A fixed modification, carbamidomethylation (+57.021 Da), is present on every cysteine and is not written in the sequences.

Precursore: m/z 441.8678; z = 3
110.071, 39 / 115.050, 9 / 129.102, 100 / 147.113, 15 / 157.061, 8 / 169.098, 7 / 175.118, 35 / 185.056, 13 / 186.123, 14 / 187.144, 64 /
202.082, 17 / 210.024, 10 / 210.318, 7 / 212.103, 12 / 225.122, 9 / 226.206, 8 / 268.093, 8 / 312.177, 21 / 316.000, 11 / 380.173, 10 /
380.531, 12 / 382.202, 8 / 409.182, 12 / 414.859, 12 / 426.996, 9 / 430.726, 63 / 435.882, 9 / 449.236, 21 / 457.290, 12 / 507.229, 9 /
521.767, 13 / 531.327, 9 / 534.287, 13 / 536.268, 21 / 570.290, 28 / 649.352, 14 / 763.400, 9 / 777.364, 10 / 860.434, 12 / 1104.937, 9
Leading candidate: SNM(ox)DPNLSHHR [99%]
PTMs: oxidation on M3 | Elemental formula: C52H82N20O19S | Error: +2.3 ppm | Explained intensity: 37% | Bonds covered: 8 of 10 | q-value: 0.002 | Precursor neutral mass: 1322.582 Da | Specificity: one end was not made by the enzyme | Residues whose order the peaks leave open: S1-N2, M3-D4
Matched peaks:
m/z 110.071: immonium H
m/z 175.118: y1
m/z 185.056: b2-NH3
m/z 202.082: b2
m/z 225.122: y3 2+
m/z 312.177: y2
m/z 382.202: y6 2+
m/z 430.726: y7 2+
m/z 449.236: y3
m/z 536.268: y4
m/z 649.352: y5
m/z 763.400: y6

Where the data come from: Source species: Arabidopsis thaliana. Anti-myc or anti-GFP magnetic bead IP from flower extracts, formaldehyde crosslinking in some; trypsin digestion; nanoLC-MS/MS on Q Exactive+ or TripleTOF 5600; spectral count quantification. enzyme=trypsin.